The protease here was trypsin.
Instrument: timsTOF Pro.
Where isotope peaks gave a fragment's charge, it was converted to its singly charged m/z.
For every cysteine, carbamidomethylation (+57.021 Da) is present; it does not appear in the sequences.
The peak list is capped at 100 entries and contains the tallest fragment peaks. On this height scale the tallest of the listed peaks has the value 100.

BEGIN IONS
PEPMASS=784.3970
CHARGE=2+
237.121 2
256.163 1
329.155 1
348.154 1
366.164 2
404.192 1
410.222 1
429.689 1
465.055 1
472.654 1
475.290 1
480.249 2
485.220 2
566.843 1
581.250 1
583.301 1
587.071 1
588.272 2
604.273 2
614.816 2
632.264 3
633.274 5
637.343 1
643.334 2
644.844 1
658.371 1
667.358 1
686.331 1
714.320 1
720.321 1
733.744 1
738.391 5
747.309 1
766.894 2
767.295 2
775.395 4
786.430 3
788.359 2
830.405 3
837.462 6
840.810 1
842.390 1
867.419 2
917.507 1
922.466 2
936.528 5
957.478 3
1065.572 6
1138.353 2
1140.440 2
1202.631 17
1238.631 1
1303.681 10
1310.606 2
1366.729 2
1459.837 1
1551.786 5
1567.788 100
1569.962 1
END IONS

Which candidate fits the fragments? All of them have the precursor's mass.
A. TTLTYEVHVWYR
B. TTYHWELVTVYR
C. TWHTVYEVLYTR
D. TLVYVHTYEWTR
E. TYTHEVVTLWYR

Pick E, TYTHEVVTLWYR.

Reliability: high, 99%
Labelled peaks: parent (1567.788), y(9) (1202.631), y(10) (1303.681), y(6) (837.462), y(8) (1065.572), y(7) (936.528), y(5) (738.391), parent-H2O++ (775.395), b(5) (632.264), b(7) (830.405), y(10)-H2O++ (643.334), b(4)-H2O (485.220), a(5) (604.273), b(3) (366.164), a(2) (237.121), y(4) (637.343), b(3)-H2O (348.154), y(6)-H2O++ (410.222)